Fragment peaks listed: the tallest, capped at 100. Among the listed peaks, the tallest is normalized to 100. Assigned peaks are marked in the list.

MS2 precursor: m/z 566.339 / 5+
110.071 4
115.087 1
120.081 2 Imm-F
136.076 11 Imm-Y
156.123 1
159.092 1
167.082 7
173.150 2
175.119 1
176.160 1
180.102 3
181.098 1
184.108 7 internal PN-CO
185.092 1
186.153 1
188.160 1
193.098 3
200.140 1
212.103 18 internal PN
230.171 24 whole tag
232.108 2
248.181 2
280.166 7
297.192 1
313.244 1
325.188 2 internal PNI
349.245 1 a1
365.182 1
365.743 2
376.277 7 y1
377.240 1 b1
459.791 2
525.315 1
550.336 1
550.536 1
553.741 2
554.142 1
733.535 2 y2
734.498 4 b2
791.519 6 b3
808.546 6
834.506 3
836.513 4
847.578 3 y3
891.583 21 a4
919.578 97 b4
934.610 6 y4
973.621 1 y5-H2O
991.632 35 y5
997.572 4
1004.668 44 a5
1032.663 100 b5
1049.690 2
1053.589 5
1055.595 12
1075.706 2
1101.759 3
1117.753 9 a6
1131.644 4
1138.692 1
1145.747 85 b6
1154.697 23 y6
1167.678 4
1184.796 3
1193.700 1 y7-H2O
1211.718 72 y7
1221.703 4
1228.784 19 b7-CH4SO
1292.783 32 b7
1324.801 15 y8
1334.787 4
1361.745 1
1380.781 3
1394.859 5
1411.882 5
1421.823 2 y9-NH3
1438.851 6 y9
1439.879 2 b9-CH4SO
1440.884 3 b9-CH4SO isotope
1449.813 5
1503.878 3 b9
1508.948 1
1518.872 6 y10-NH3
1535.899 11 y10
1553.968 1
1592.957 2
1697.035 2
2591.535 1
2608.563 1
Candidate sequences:
- [+229.1629]-FK[+229.1629]GQILM[+15.9949]PNIGYGSNK[+229.1629]K[+229.1629] (confident)
Matched intensity: 83% | Bonds covered: 16 of 16 | Protein: Large ribosomal subunit protein eL32 (RPL32, P62910) | Protein positions: 49-65 | Order not shown by the fragments: none

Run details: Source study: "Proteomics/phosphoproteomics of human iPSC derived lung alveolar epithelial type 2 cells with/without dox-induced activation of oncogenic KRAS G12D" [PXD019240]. Sample species: Homo sapiens. Experimental condition: strain: iPSC line with NKX2-1 GFP and SFTPC tdTomato reporters; material: iPSC-derived alveolar epithelial type 2 cells; genotype: doxycycline-inducible KRAS G12D in AAVS1; extract: whole proteome; tmt mix: doxycycline vs vehicle. Cleaved with trypsin. Source instrument: Q Exactive HF-X. Note that fragments of known charge are reported as if singly charged.